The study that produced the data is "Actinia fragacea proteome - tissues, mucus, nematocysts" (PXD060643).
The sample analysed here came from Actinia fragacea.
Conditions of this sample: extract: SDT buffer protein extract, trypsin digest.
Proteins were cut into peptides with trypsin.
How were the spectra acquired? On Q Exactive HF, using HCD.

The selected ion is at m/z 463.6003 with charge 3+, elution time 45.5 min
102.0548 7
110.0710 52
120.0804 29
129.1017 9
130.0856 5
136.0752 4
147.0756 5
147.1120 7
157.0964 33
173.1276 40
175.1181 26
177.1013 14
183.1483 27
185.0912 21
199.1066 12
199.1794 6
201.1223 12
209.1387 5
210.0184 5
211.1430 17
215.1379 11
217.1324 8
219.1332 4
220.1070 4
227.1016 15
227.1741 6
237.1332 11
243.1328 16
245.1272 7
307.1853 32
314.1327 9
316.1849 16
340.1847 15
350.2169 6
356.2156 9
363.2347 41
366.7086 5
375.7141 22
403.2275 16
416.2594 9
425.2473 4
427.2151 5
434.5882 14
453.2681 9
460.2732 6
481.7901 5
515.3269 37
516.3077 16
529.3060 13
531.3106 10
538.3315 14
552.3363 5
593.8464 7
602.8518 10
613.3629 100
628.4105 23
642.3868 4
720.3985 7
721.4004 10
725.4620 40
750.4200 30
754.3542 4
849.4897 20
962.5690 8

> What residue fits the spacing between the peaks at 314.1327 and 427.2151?
The two peaks differ by 113.0824; this matches leucine or isoleucine (L/I), residue mass 113.0841.

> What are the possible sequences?
SPELIVHPLLDR - 99%

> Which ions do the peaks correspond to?
- y5, 613.3629
- Imm-H, 110.0710
- a2, 157.0964
- y5^2, 307.1853
- y6, 750.4200
- internal PL-28, 183.1483
- y1, 175.1181
- y6^2, 375.7141
- b2, 185.0912
- y7, 849.4897
- internal PL, 211.1430
- y3, 403.2275
- y4, 516.3077
- internal EL, 243.1328
- internal PE, 227.1016
- internal PEL, 340.1847
- y11^3, 434.5882
- y9^2, 538.3315
- internal PE-28, 199.1066
- internal EL-28, 215.1379
- internal VH, 237.1332
- y10^2, 602.8518
- b3, 314.1327
- internal ELI, 356.2156
- internal PELI, 453.2681
- y8, 962.5690
- Imm-E, 102.0548
- y10-18^2, 593.8464
- internal IVH, 350.2169
- internal LI-28, 199.1794
- internal LI, 227.1741
- y8^2, 481.7901
- b4, 427.2151
- internal VH-28, 209.1387
- y6-18^2, 366.7086
- internal PELIV, 552.3363
- y7^2, 425.2473